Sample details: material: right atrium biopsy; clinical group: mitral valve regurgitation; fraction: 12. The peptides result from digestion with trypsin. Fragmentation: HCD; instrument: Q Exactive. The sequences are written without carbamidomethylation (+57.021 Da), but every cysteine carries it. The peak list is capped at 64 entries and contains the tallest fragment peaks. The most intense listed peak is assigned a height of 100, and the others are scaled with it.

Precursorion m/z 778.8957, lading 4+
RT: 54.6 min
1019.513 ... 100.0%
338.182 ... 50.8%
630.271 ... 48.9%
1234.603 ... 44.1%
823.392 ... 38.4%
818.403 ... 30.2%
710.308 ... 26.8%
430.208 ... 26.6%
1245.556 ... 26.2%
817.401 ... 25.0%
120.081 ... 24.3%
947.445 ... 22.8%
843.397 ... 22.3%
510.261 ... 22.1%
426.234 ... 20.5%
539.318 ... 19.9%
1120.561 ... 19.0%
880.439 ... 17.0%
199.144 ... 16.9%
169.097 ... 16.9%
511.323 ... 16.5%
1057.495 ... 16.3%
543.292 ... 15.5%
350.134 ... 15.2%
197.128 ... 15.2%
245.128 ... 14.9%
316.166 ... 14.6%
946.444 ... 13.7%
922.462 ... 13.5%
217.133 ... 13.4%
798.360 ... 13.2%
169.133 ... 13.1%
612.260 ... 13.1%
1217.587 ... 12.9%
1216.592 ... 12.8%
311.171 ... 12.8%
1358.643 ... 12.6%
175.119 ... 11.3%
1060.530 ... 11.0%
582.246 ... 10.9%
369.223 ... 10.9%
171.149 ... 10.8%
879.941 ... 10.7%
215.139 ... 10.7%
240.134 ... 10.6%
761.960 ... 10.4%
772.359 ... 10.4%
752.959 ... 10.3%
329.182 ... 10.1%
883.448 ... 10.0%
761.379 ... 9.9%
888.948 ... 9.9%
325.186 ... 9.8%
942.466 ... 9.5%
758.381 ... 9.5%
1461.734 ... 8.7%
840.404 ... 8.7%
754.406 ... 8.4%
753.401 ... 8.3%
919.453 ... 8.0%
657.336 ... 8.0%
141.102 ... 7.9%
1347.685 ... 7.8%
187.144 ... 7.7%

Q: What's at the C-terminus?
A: Arginine, R.

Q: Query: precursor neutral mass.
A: 3111.554 Da. Working: subtract the proton mass 1.00728 from the m/z, then multiply by 4.

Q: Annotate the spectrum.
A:
m/z 175.119: y1+
m/z 338.182: y2+
m/z 582.246: y4+
m/z 710.308: y5+
m/z 823.392: y6+
m/z 922.462: y7+
m/z 1019.513: y8+
m/z 510.261: y8++
m/z 1120.561: y9+
m/z 1234.603: y10+
m/z 1347.685: y11+
m/z 1461.734: y12+
m/z 888.948: y15++
m/z 215.139: b2+
m/z 329.182: b3+
m/z 426.234: b4+
m/z 539.318: b5+
m/z 1216.592: y10-H2O+
m/z 1217.587: y10-NH3+
m/z 758.381: y13-NH3++
m/z 879.941: y15-H2O++
m/z 880.439: y15-NH3++
m/z 197.128: b2-H2O+
m/z 311.171: b3-H2O+
m/z 187.144: a2+
m/z 511.323: a5+
m/z 141.102: internal-PA-CO
m/z 169.097: internal-PA
m/z 217.133: internal-PF-CO
m/z 240.134: internal-PAA
m/z 245.128: internal-PF
m/z 316.166: internal-APF
m/z 325.186: internal-NPL
m/z 430.208: internal-PFAN
m/z 543.292: internal-PFANI
m/z 657.336: internal-PFANIN
m/z 120.081: immonium F

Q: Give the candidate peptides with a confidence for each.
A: ITNPLPAASSTDPAPFANINTPVLQEDYR
Confidence: almost certain

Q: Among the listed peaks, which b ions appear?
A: b2, b3, b4 and b5.

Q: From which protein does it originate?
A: Isoform 10 of Sorbin and SH3 domain-containing protein 2 (SORBS2, O94875-10), residues 27 to 55.